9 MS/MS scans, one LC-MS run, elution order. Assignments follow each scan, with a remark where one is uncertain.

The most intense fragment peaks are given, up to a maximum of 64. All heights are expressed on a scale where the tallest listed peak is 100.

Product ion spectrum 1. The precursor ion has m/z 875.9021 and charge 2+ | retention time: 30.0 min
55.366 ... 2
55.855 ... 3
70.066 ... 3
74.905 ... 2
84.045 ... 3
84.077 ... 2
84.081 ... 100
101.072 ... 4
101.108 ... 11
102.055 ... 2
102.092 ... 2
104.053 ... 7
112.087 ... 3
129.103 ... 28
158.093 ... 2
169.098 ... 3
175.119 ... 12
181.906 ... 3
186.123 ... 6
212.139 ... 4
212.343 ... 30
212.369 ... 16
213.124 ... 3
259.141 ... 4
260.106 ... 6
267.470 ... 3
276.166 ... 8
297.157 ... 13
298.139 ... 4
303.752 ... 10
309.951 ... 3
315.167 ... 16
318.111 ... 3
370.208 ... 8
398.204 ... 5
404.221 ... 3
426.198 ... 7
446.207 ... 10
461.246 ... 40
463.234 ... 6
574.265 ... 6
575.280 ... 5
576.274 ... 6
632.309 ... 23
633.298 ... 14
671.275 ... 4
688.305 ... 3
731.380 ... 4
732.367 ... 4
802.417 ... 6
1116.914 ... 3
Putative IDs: {"KGEMQNMEAVGNGQTR as its M+1 isotope": "90%", "KGEMQNMEAVGN(deam)GQTR": "10%"}
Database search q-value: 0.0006
Identified fragments for the first candidate:
55.366 ... 2 = unassigned
55.855 ... 3 = unassigned
70.066 ... 3 = unassigned
74.905 ... 2 = unassigned
84.045 ... 3 = immonium E-H2O
84.077 ... 2 = unassigned
84.081 ... 100 = immonium K-NH3
101.072 ... 4 = immonium Q
101.108 ... 11 = a1+
102.055 ... 2 = immonium E
102.092 ... 2 = unassigned
104.053 ... 7 = immonium M
112.087 ... 3 = immonium R-NH3
129.103 ... 28 = unassigned
158.093 ... 2 = y1-NH3+
169.098 ... 3 = b2-NH3+
175.119 ... 12 = y1+
181.906 ... 3 = unassigned
186.123 ... 6 = b2+
212.139 ... 4 = unassigned
212.343 ... 30 = unassigned
212.369 ... 16 = unassigned
213.124 ... 3 = unassigned
259.141 ... 4 = y2-NH3+
260.106 ... 6 = internal MQ
267.470 ... 3 = unassigned
276.166 ... 8 = y2+
297.157 ... 13 = b3-H2O+
298.139 ... 4 = b3-NH3+
303.752 ... 10 = unassigned
309.951 ... 3 = unassigned
315.167 ... 16 = b3+
318.111 ... 3 = internal GEM
370.208 ... 8 = unassigned
398.204 ... 5 = unassigned
404.221 ... 3 = y3+
426.198 ... 7 = unassigned
446.207 ... 10 = b4+
461.246 ... 40 = y4+
463.234 ... 6 = unassigned
574.265 ... 6 = b5+
575.280 ... 5 = unassigned
576.274 ... 6 = unassigned
632.309 ... 23 = y6+
633.298 ... 14 = unassigned
671.275 ... 4 = b6-NH3+
688.305 ... 3 = b6+
731.380 ... 4 = y7+
732.367 ... 4 = unassigned
802.417 ... 6 = y8+
1116.914 ... 3 = unassigned

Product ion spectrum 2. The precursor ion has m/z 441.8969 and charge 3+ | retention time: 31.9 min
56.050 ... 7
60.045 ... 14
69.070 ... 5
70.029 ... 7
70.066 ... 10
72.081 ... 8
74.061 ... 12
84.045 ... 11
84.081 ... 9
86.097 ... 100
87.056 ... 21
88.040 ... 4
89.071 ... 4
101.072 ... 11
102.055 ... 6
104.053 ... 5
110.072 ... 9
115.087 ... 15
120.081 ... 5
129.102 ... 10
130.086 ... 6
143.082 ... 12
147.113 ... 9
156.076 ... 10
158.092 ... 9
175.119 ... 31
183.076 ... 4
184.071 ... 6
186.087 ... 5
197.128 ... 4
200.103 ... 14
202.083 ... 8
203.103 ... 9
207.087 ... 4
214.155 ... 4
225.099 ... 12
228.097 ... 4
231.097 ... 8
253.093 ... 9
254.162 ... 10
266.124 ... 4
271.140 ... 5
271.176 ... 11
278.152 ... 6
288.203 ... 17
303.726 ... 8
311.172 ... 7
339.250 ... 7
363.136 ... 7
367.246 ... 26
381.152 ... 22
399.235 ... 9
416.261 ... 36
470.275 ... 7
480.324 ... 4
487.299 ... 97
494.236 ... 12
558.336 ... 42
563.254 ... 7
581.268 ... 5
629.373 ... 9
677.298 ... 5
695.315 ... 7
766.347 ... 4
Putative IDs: {"N(deam)HQLSNAAAQIR": "99%"}
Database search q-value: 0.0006
Identified fragments:
56.050 ... 7 = unassigned
60.045 ... 14 = immonium S
69.070 ... 5 = unassigned
70.029 ... 7 = unassigned
70.066 ... 10 = unassigned
72.081 ... 8 = unassigned
74.061 ... 12 = unassigned
84.045 ... 11 = immonium Q-NH3
84.081 ... 9 = unassigned
86.097 ... 100 = immonium L/I
87.056 ... 21 = immonium N
88.040 ... 4 = a1+
89.071 ... 4 = unassigned
101.072 ... 11 = immonium Q
102.055 ... 6 = unassigned
104.053 ... 5 = unassigned
110.072 ... 9 = immonium H
115.087 ... 15 = internal AA-CO
120.081 ... 5 = unassigned
129.102 ... 10 = unassigned
130.086 ... 6 = unassigned
143.082 ... 12 = internal AA
147.113 ... 9 = unassigned
156.076 ... 10 = unassigned
158.092 ... 9 = y1-NH3+
175.119 ... 31 = y1+
183.076 ... 4 = unassigned
184.071 ... 6 = internal SN-H2O
186.087 ... 5 = internal NA
197.128 ... 4 = unassigned
200.103 ... 14 = internal AQ
202.083 ... 8 = internal SN
203.103 ... 9 = unassigned
207.087 ... 4 = unassigned
214.155 ... 4 = unassigned
225.099 ... 12 = a2+
228.097 ... 4 = unassigned
231.097 ... 8 = unassigned
253.093 ... 9 = b2+
254.162 ... 10 = unassigned
266.124 ... 4 = internal HQ
271.140 ... 5 = internal AAQ
271.176 ... 11 = y2-NH3+
278.152 ... 6 = unassigned
288.203 ... 17 = y2+
303.726 ... 8 = unassigned
311.172 ... 7 = unassigned
339.250 ... 7 = unassigned
363.136 ... 7 = unassigned
367.246 ... 26 = unassigned
381.152 ... 22 = b3+
399.235 ... 9 = y3-NH3+
416.261 ... 36 = y3+
470.275 ... 7 = y4-NH3+
480.324 ... 4 = unassigned
487.299 ... 97 = y4+
494.236 ... 12 = b4+
558.336 ... 42 = y5+
563.254 ... 7 = b5-H2O+
581.268 ... 5 = b5+
629.373 ... 9 = y6+
677.298 ... 5 = b6-H2O+
695.315 ... 7 = b6+
766.347 ... 4 = b7+

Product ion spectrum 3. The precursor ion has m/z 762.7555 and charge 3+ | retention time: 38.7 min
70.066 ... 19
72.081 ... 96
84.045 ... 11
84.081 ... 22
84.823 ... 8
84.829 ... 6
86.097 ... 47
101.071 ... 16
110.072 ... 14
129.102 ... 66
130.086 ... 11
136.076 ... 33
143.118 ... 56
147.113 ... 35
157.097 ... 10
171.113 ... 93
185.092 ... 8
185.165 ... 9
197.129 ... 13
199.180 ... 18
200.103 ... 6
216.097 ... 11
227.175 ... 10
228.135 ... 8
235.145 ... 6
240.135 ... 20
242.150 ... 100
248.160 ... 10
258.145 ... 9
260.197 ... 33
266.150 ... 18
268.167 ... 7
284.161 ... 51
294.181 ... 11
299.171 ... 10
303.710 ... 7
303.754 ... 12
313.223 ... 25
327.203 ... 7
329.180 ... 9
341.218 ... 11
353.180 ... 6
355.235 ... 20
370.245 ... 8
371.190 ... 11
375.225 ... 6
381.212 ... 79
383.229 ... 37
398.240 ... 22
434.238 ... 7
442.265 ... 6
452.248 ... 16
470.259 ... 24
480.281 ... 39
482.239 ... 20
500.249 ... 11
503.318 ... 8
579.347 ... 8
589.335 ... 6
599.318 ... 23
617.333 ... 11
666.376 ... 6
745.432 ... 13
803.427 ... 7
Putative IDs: {"VAAVGVEKPVAQAYVANDKDLK as its M+1 isotope": "90%"}
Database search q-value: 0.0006
Identified fragments:
70.066 ... 19 = immonium P
72.081 ... 96 = immonium V
84.045 ... 11 = immonium E-H2O
84.081 ... 22 = immonium K-NH3
84.823 ... 8 = unassigned
84.829 ... 6 = unassigned
86.097 ... 47 = immonium L/I
101.071 ... 16 = immonium Q
110.072 ... 14 = unassigned
129.102 ... 66 = y1-H2O+
130.086 ... 11 = y1-NH3+
136.076 ... 33 = immonium Y
143.118 ... 56 = a2+
147.113 ... 35 = y1+
157.097 ... 10 = internal VG
171.113 ... 93 = b2+
185.092 ... 8 = unassigned
185.165 ... 9 = unassigned
197.129 ... 13 = internal PV
199.180 ... 18 = unassigned
200.103 ... 6 = internal AQ
216.097 ... 11 = unassigned
227.175 ... 10 = unassigned
228.135 ... 8 = internal AVG
235.145 ... 6 = unassigned
240.135 ... 20 = internal EK-H2O
242.150 ... 100 = b3+
248.160 ... 10 = unassigned
258.145 ... 9 = internal EK
260.197 ... 33 = y2+
266.150 ... 18 = unassigned
268.167 ... 7 = internal PVA
284.161 ... 51 = unassigned
294.181 ... 11 = unassigned
299.171 ... 10 = internal VAQ
303.710 ... 7 = unassigned
303.754 ... 12 = unassigned
313.223 ... 25 = a4+
327.203 ... 7 = internal AVGV
329.180 ... 9 = unassigned
341.218 ... 11 = b4+
353.180 ... 6 = unassigned
355.235 ... 20 = unassigned
370.245 ... 8 = a5+
371.190 ... 11 = unassigned
375.225 ... 6 = y3+
381.212 ... 79 = unassigned
383.229 ... 37 = unassigned
398.240 ... 22 = b5+
434.238 ... 7 = unassigned
442.265 ... 6 = unassigned
452.248 ... 16 = unassigned
470.259 ... 24 = unassigned
480.281 ... 39 = unassigned
482.239 ... 20 = unassigned
500.249 ... 11 = unassigned
503.318 ... 8 = y4+
579.347 ... 8 = unassigned
589.335 ... 6 = unassigned
599.318 ... 23 = unassigned
617.333 ... 11 = unassigned
666.376 ... 6 = unassigned
745.432 ... 13 = unassigned
803.427 ... 7 = y7+

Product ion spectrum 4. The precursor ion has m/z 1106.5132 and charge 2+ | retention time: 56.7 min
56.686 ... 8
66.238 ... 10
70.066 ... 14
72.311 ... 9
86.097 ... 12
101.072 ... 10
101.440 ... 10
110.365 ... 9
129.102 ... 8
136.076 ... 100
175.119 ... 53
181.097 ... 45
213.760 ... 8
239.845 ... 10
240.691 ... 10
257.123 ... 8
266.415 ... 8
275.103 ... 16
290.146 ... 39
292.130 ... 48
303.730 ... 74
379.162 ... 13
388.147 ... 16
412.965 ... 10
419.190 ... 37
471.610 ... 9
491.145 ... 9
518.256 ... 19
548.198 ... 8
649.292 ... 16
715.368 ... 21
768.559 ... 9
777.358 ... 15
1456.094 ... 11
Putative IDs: {"YQSGDQQQWLLSGAMVEDR as its M+1 isotope": "90%"}
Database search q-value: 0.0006
Identified fragments:
56.686 ... 8 = unassigned
66.238 ... 10 = unassigned
70.066 ... 14 = unassigned
72.311 ... 9 = unassigned
86.097 ... 12 = immonium L/I
101.072 ... 10 = immonium Q
101.440 ... 10 = unassigned
110.365 ... 9 = unassigned
129.102 ... 8 = unassigned
136.076 ... 100 = immonium Y
175.119 ... 53 = y1+
181.097 ... 45 = unassigned
213.760 ... 8 = unassigned
239.845 ... 10 = unassigned
240.691 ... 10 = unassigned
257.123 ... 8 = internal QQ
266.415 ... 8 = unassigned
275.103 ... 16 = b2-NH3+
290.146 ... 39 = y2+
292.130 ... 48 = b2+
303.730 ... 74 = unassigned
379.162 ... 13 = b3+
388.147 ... 16 = internal QSGD
412.965 ... 10 = unassigned
419.190 ... 37 = y3+
471.610 ... 9 = unassigned
491.145 ... 9 = unassigned
518.256 ... 19 = y4+
548.198 ... 8 = unassigned
649.292 ... 16 = y5+
715.368 ... 21 = unassigned
768.559 ... 9 = unassigned
777.358 ... 15 = y7+
1456.094 ... 11 = unassigned

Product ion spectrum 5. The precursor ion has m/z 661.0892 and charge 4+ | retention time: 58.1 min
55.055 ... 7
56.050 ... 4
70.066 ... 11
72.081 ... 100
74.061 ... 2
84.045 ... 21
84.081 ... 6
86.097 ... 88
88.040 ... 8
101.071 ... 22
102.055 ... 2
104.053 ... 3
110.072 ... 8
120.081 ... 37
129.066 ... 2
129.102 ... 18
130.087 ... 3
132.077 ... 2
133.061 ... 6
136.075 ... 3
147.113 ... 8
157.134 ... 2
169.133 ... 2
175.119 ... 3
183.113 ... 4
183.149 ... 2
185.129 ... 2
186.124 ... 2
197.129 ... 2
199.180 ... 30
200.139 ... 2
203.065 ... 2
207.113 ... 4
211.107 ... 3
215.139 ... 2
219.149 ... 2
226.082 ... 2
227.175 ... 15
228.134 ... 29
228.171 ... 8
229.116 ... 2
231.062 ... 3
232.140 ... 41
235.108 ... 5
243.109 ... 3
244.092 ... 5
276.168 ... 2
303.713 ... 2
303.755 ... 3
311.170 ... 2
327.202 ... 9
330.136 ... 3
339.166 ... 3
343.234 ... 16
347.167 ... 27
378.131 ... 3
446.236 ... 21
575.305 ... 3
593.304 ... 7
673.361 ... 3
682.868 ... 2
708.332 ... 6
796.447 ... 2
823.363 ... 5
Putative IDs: {"LNVKPLMSHELTLDQVDDFVN(deam)GR": "90%"}
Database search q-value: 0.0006
Identified fragments:
55.055 ... 7 = unassigned
56.050 ... 4 = unassigned
70.066 ... 11 = immonium P
72.081 ... 100 = immonium V
74.061 ... 2 = immonium T
84.045 ... 21 = immonium E-H2O
84.081 ... 6 = immonium K-NH3
86.097 ... 88 = immonium L/I
88.040 ... 8 = immonium D
101.071 ... 22 = immonium Q
102.055 ... 2 = immonium E
104.053 ... 3 = immonium M
110.072 ... 8 = immonium H
120.081 ... 37 = immonium F
129.066 ... 2 = unassigned
129.102 ... 18 = unassigned
130.087 ... 3 = unassigned
132.077 ... 2 = unassigned
133.061 ... 6 = unassigned
136.075 ... 3 = unassigned
147.113 ... 8 = unassigned
157.134 ... 2 = unassigned
169.133 ... 2 = unassigned
175.119 ... 3 = y1+
183.113 ... 4 = unassigned
183.149 ... 2 = unassigned
185.129 ... 2 = unassigned
186.124 ... 2 = unassigned
197.129 ... 2 = internal LT-H2O
199.180 ... 30 = unassigned
200.139 ... 2 = a2+
203.065 ... 2 = internal DD-CO
207.113 ... 4 = unassigned
211.107 ... 3 = b2-NH3+
215.139 ... 2 = internal LT
219.149 ... 2 = b4-H2O++
226.082 ... 2 = unassigned
227.175 ... 15 = unassigned
228.134 ... 29 = b2+
228.171 ... 8 = internal VK
229.116 ... 2 = internal LD
231.062 ... 3 = internal DD
232.140 ... 41 = y2+
235.108 ... 5 = unassigned
243.109 ... 3 = unassigned
244.092 ... 5 = internal DQ
276.168 ... 2 = unassigned
303.713 ... 2 = unassigned
303.755 ... 3 = unassigned
311.170 ... 2 = unassigned
327.202 ... 9 = b3+
330.136 ... 3 = unassigned
339.166 ... 3 = unassigned
343.234 ... 16 = unassigned
347.167 ... 27 = y3+
378.131 ... 3 = internal DDF
446.236 ... 21 = y4+
575.305 ... 3 = b10++
593.304 ... 7 = y5+
673.361 ... 3 = b12-H2O++
682.868 ... 2 = unassigned
708.332 ... 6 = y6+
796.447 ... 2 = unassigned
823.363 ... 5 = y7+

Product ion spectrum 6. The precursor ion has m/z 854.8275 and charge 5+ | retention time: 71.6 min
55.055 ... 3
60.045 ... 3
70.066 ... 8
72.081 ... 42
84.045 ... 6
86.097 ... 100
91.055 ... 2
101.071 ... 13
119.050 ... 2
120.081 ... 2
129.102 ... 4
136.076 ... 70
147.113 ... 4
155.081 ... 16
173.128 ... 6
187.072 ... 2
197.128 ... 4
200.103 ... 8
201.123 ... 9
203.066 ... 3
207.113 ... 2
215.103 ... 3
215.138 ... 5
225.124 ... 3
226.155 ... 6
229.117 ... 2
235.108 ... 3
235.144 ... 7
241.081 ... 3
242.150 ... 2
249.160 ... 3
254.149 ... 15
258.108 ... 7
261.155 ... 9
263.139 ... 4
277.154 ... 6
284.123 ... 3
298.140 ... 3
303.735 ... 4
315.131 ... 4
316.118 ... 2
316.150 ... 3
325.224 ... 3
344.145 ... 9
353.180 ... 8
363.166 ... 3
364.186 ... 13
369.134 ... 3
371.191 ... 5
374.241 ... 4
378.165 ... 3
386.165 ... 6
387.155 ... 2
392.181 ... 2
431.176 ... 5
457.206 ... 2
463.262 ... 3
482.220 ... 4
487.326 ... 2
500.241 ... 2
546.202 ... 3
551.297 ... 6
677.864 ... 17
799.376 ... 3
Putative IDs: {"ELQEEGLYVDSLDDLYAQADAISLYVPGVPENHHLINK as its M+2 isotope": "60%"}
Identified fragments:
55.055 ... 3 = unassigned
60.045 ... 3 = immonium S
70.066 ... 8 = immonium P
72.081 ... 42 = immonium V
84.045 ... 6 = immonium E-H2O
86.097 ... 100 = immonium L/I
91.055 ... 2 = unassigned
101.071 ... 13 = immonium Q
119.050 ... 2 = unassigned
120.081 ... 2 = unassigned
129.102 ... 4 = y1-H2O+
136.076 ... 70 = immonium Y
147.113 ... 4 = y1+
155.081 ... 16 = internal PG
173.128 ... 6 = internal SL-CO
187.072 ... 2 = internal EG
197.128 ... 4 = internal VP
200.103 ... 8 = internal AQ
201.123 ... 9 = internal SL
203.066 ... 3 = internal DS
207.113 ... 2 = internal YA-CO
215.103 ... 3 = internal VD
215.138 ... 5 = a2+
225.124 ... 3 = b2-H2O+
226.155 ... 6 = unassigned
229.117 ... 2 = internal LD
235.108 ... 3 = internal YA
235.144 ... 7 = internal YV-CO
241.081 ... 3 = unassigned
242.150 ... 2 = internal LQ
249.160 ... 3 = internal LY-CO
254.149 ... 15 = internal VPG
258.108 ... 7 = internal QE
261.155 ... 9 = y2+
263.139 ... 4 = internal YV
277.154 ... 6 = internal LY
284.123 ... 3 = unassigned
298.140 ... 3 = internal DSL-H2O
303.735 ... 4 = unassigned
315.131 ... 4 = internal QAD
316.118 ... 2 = unassigned
316.150 ... 3 = internal DSL
325.224 ... 3 = unassigned
344.145 ... 9 = internal LDD
353.180 ... 8 = b3-H2O+
363.166 ... 3 = internal YAQ
364.186 ... 13 = internal SLY
369.134 ... 3 = unassigned
371.191 ... 5 = b3+
374.241 ... 4 = y3+
378.165 ... 3 = internal YVD
386.165 ... 6 = internal AQAD
387.155 ... 2 = unassigned
392.181 ... 2 = internal DLY
431.176 ... 5 = internal DSLD
457.206 ... 2 = unassigned
463.262 ... 3 = unassigned
482.220 ... 4 = b4-H2O+
487.326 ... 2 = y4+
500.241 ... 2 = b4+
546.202 ... 3 = unassigned
551.297 ... 6 = y9++
677.864 ... 17 = y12++
799.376 ... 3 = b7+

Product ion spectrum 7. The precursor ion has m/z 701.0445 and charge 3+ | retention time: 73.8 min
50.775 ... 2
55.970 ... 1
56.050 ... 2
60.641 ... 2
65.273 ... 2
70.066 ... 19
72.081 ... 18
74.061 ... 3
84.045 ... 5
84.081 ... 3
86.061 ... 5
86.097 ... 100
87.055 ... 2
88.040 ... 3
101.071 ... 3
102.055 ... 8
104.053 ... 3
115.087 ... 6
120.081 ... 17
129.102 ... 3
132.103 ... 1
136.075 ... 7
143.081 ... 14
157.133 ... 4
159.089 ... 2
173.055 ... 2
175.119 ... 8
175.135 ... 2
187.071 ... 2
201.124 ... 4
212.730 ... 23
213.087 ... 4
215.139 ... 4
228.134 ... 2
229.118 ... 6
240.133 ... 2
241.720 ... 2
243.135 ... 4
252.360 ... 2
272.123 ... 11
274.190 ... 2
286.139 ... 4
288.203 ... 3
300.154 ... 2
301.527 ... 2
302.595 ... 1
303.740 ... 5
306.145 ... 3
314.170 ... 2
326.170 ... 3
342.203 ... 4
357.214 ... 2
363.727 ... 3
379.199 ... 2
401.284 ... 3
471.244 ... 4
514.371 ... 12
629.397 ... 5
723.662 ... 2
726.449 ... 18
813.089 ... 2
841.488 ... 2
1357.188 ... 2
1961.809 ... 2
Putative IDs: {"AAELTTGFLGDLADPDLIIR": "90%"}
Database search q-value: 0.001; Cleavage: one end was not made by the enzyme
Identified fragments:
50.775 ... 2 = unassigned
55.970 ... 1 = unassigned
56.050 ... 2 = unassigned
60.641 ... 2 = unassigned
65.273 ... 2 = unassigned
70.066 ... 19 = immonium P
72.081 ... 18 = unassigned
74.061 ... 3 = immonium T
84.045 ... 5 = immonium E-H2O
84.081 ... 3 = unassigned
86.061 ... 5 = unassigned
86.097 ... 100 = immonium L/I
87.055 ... 2 = unassigned
88.040 ... 3 = immonium D
101.071 ... 3 = unassigned
102.055 ... 8 = immonium E
104.053 ... 3 = unassigned
115.087 ... 6 = a2+
120.081 ... 17 = immonium F
129.102 ... 3 = unassigned
132.103 ... 1 = unassigned
136.075 ... 7 = unassigned
143.081 ... 14 = b2+
157.133 ... 4 = unassigned
159.089 ... 2 = unassigned
173.055 ... 2 = internal GD
175.119 ... 8 = y1+
175.135 ... 2 = unassigned
187.071 ... 2 = internal AD
201.124 ... 4 = internal DL-CO
212.730 ... 23 = unassigned
213.087 ... 4 = internal DP
215.139 ... 4 = internal LT
228.134 ... 2 = unassigned
229.118 ... 6 = internal DL
240.133 ... 2 = unassigned
241.720 ... 2 = unassigned
243.135 ... 4 = internal EL
252.360 ... 2 = unassigned
272.123 ... 11 = b3+
274.190 ... 2 = unassigned
286.139 ... 4 = internal LGD
288.203 ... 3 = y2+
300.154 ... 2 = internal DLA
301.527 ... 2 = unassigned
302.595 ... 1 = unassigned
303.740 ... 5 = unassigned
306.145 ... 3 = internal TGF
314.170 ... 2 = internal AEL
326.170 ... 3 = internal PDL
342.203 ... 4 = internal DLI
357.214 ... 2 = unassigned
363.727 ... 3 = y6++
379.199 ... 2 = unassigned
401.284 ... 3 = y3+
471.244 ... 4 = unassigned
514.371 ... 12 = y4+
629.397 ... 5 = y5+
723.662 ... 2 = unassigned
726.449 ... 18 = y6+
813.089 ... 2 = unassigned
841.488 ... 2 = unassigned
1357.188 ... 2 = unassigned
1961.809 ... 2 = unassigned

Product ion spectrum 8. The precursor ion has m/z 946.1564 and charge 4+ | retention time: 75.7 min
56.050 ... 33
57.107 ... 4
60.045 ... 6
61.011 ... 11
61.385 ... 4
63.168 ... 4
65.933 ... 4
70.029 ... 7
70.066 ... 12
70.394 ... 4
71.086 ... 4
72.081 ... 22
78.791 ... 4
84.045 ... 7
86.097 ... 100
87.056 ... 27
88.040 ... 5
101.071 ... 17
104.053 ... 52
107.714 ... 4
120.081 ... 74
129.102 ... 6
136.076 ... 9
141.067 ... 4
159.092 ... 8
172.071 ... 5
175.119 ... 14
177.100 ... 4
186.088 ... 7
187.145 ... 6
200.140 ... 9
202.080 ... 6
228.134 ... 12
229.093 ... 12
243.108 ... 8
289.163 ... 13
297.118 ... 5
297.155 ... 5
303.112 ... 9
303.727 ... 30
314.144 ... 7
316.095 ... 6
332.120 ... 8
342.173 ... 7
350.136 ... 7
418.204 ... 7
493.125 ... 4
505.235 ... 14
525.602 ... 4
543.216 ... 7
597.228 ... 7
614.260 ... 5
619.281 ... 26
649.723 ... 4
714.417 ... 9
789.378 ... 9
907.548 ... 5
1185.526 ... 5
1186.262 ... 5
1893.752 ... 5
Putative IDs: {"ANQNDAFNNGFNSDMNNIFDSMMGNLNGLNSENR as its M+2 isotope": "70%", "ANQNDAFNN(deam)GFNSDMNNIFDSMMGNLNGLNSENR as its M+1 isotope": "5%", "ANQNDAFNNGFNSDMNNIFDSMMGNLN(deam)GLNSENR as its M+1 isotope": "5%"}
Identified fragments for the first candidate:
56.050 ... 33 = unassigned
57.107 ... 4 = unassigned
60.045 ... 6 = immonium S
61.011 ... 11 = unassigned
61.385 ... 4 = unassigned
63.168 ... 4 = unassigned
65.933 ... 4 = unassigned
70.029 ... 7 = unassigned
70.066 ... 12 = unassigned
70.394 ... 4 = unassigned
71.086 ... 4 = unassigned
72.081 ... 22 = unassigned
78.791 ... 4 = unassigned
84.045 ... 7 = immonium E-H2O
86.097 ... 100 = immonium L/I
87.056 ... 27 = immonium N
88.040 ... 5 = immonium D
101.071 ... 17 = immonium Q
104.053 ... 52 = immonium M
107.714 ... 4 = unassigned
120.081 ... 74 = immonium F
129.102 ... 6 = unassigned
136.076 ... 9 = unassigned
141.067 ... 4 = unassigned
159.092 ... 8 = unassigned
172.071 ... 5 = internal NG
175.119 ... 14 = y1+
177.100 ... 4 = unassigned
186.088 ... 7 = b2+
187.145 ... 6 = unassigned
200.140 ... 9 = internal NI-CO
202.080 ... 6 = unassigned
228.134 ... 12 = internal NI
229.093 ... 12 = internal NN
243.108 ... 8 = internal NQ
289.163 ... 13 = y2+
297.118 ... 5 = b3-NH3+
297.155 ... 5 = unassigned
303.112 ... 9 = internal MGN
303.727 ... 30 = unassigned
314.144 ... 7 = b3+
316.095 ... 6 = unassigned
332.120 ... 8 = unassigned
342.173 ... 7 = unassigned
350.136 ... 7 = internal FDS
418.204 ... 7 = y3+
493.125 ... 4 = unassigned
505.235 ... 14 = y4+
525.602 ... 4 = unassigned
543.216 ... 7 = b5+
597.228 ... 7 = b6-NH3+
614.260 ... 5 = b6+
619.281 ... 26 = y5+
649.723 ... 4 = unassigned
714.417 ... 9 = unassigned
789.378 ... 9 = y7+
907.548 ... 5 = unassigned
1185.526 ... 5 = unassigned
1186.262 ... 5 = unassigned
1893.752 ... 5 = unassigned

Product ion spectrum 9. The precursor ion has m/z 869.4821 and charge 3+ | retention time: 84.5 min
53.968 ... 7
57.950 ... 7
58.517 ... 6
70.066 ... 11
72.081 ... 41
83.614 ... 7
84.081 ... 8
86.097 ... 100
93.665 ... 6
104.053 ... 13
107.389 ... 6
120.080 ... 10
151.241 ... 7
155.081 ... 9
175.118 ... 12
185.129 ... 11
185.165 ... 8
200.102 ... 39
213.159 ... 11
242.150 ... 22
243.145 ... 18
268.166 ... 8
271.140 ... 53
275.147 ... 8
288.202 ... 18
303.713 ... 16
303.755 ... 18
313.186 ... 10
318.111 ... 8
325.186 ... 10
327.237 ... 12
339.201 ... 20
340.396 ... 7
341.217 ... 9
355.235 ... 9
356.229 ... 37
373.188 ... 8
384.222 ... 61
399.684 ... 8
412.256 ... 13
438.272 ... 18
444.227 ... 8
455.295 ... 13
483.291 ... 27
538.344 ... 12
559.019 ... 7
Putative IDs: {"AGAALVIAGIMADGQTVIENATHILR as its M+1 isotope": "85%"}
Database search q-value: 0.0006
Identified fragments:
53.968 ... 7 = unassigned
57.950 ... 7 = unassigned
58.517 ... 6 = unassigned
70.066 ... 11 = unassigned
72.081 ... 41 = immonium V
83.614 ... 7 = unassigned
84.081 ... 8 = unassigned
86.097 ... 100 = immonium L/I
93.665 ... 6 = unassigned
104.053 ... 13 = immonium M
107.389 ... 6 = unassigned
120.080 ... 10 = unassigned
151.241 ... 7 = unassigned
155.081 ... 9 = unassigned
175.118 ... 12 = y1+
185.129 ... 11 = internal AL
185.165 ... 8 = internal LV-CO
200.102 ... 39 = b3+
213.159 ... 11 = internal LV
242.150 ... 22 = internal IAG
243.145 ... 18 = a4+
268.166 ... 8 = unassigned
271.140 ... 53 = b4+
275.147 ... 8 = unassigned
288.202 ... 18 = y2+
303.713 ... 16 = unassigned
303.755 ... 18 = unassigned
313.186 ... 10 = internal GAAL
318.111 ... 8 = internal MAD
325.186 ... 10 = unassigned
327.237 ... 12 = unassigned
339.201 ... 20 = unassigned
340.396 ... 7 = unassigned
341.217 ... 9 = internal VIAG
355.235 ... 9 = internal AALV
356.229 ... 37 = a5+
373.188 ... 8 = internal AGIM
384.222 ... 61 = b5+
399.684 ... 8 = unassigned
412.256 ... 13 = unassigned
438.272 ... 18 = unassigned
444.227 ... 8 = unassigned
455.295 ... 13 = a6+
483.291 ... 27 = b6+
538.344 ... 12 = y4+
559.019 ... 7 = unassigned

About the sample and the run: The biological source of the sample is Fructobacillus tropaeoli. The study examines how the lactic acid bacterium Fructobacillus tropaeoli CRL 2034 makes selenoproteins. Cells were grown with 0 or 5 ppm selenium, and their cell-free extracts were separated by size-exclusion chromatography with selenium detection by ICP-MS. The main selenium peak was then digested and analysed by shotgun proteomics. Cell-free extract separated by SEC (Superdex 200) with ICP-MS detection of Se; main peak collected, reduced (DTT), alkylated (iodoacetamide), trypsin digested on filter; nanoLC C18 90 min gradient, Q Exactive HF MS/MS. Digested with trypsin. MS/MS on Q Exactive HF, fragmentation by HCD.